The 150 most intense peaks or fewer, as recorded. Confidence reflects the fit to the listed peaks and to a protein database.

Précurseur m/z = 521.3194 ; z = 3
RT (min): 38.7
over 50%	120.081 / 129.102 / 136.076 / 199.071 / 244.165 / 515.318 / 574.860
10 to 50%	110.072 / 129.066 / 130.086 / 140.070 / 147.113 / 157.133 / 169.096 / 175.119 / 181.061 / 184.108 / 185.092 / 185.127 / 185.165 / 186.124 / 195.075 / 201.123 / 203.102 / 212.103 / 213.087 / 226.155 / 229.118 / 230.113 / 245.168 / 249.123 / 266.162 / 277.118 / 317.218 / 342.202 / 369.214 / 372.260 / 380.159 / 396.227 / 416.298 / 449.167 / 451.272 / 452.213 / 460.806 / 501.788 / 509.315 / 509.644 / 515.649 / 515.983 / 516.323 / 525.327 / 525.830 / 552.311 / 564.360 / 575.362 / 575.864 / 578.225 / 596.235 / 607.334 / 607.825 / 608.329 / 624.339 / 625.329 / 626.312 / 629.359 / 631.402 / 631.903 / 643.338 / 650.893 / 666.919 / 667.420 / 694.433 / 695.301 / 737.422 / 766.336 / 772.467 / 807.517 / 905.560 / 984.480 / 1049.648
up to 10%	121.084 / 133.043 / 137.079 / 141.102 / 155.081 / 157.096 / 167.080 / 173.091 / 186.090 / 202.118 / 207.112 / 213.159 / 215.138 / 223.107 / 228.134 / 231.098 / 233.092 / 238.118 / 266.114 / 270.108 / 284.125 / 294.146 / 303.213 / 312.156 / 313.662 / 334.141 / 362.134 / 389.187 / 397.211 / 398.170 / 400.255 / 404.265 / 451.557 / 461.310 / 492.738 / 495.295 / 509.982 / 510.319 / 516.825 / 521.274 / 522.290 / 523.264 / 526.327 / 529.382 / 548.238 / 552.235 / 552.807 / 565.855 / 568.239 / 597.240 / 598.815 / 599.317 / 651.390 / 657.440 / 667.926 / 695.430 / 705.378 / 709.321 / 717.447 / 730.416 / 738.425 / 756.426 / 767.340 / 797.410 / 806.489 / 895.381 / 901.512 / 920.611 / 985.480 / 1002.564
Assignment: QTALVELLK(cam)HKPK (prob. 0.80); else QTALVELLKH(cam)KPK (prob. 0.05)
These differ only in where the modification sits.
Protein's organism: Bos taurus
Observed mass: 1560.936 Da
Peak identities, taking the likeliest candidate: 244.17 = y2; 129.10 = y1-H2O; 574.86 = y9²⁺; 515.32 = precursor-H2O³⁺; 515.65 = precursor-H2O³⁺ M+1; 147.11 = y1; 575.36 = y9²⁺ M+1; 509.32 = y4; 130.09 = y1-NH3; 213.09 = b2-NH3; 226.16 = y2-H2O; 212.10 = b2-H2O; 525.33 = y8²⁺; 460.81 = y7²⁺; 631.40 = y10²⁺; 666.92 = y11²⁺; 667.42 = y11²⁺ M+1; 631.90 = y10²⁺ M+1; 515.98 = precursor-H2O³⁺ M+2; 694.43 = y5; 624.34 = b6-H2O; 110.07 = imm H; 245.17 = y2 M+1; 372.26 = y3; 525.83 = y8²⁺ M+1; 807.52 = y6; 650.89 = b11-H2O²⁺; 396.23 = b4-H2O; 575.86 = y9²⁺ M+2; 737.42 = b7-H2O; 230.11 = b2; 342.20 = LVE internal; 1049.65 = y8; 564.36 = LK(cam)HK internal; 397.21 = b4-NH3; 510.32 = y4 M+1; 526.33 = y8²⁺ M+2; 202.12 = a2; 404.27 = y6²⁺; 920.61 = y7; 565.86 = y9-H2O²⁺; 495.30 = b5-H2O; 717.45 = y12²⁺; 667.93 = y11²⁺ M+2; 651.39 = b11-H2O²⁺ M+1; 284.13 = b3-NH3; 738.43 = b7-H2O M+1; 461.31 = y7²⁺ M+1

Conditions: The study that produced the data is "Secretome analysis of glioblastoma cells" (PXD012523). Species of origin: Homo sapiens. Experimental condition: strain: LN308 glioblastoma cell line; material: conditioned medium (secretome); medium: serum-free DMEM; extract: ethanol-precipitated proteins, tryptic digest. Enzymatic digestion was performed using trypsin. The spectra come from Q Exactive, and fragmentation was by HCD.